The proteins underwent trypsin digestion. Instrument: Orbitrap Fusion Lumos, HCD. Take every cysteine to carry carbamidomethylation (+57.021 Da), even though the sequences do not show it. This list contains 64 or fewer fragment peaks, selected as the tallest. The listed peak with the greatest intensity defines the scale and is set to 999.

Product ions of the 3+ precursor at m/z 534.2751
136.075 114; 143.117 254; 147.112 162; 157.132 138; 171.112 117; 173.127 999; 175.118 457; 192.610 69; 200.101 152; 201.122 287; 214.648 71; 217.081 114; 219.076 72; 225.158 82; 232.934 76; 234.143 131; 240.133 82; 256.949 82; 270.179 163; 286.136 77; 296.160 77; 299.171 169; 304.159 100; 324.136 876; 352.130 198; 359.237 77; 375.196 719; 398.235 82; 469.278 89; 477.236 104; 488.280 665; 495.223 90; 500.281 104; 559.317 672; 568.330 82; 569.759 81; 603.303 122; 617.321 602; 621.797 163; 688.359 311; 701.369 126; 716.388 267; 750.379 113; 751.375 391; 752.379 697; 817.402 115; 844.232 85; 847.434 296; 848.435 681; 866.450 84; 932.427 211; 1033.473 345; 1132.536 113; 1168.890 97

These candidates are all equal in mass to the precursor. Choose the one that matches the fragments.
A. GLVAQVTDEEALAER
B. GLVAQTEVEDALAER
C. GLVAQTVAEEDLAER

GLVAQVTDEEALAER, candidate A. A count of matched b and y ions gives 13 for A, 9 for B and 10 for C.

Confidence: very strong
Annotated peaks: 175.118 = y1, 304.159 = y2, 375.196 = y3, 488.280 = y4, 559.317 = y5, 688.359 = y6, 817.402 = y7, 932.427 = y8, 1033.473 = y9, 1132.536 = y10, 171.112 = b2, 270.179 = b3, 469.278 = b5, 621.797 = y11-H2O^2, 143.117 = a2, 299.171 = internal VAQ, 398.235 = internal VAQV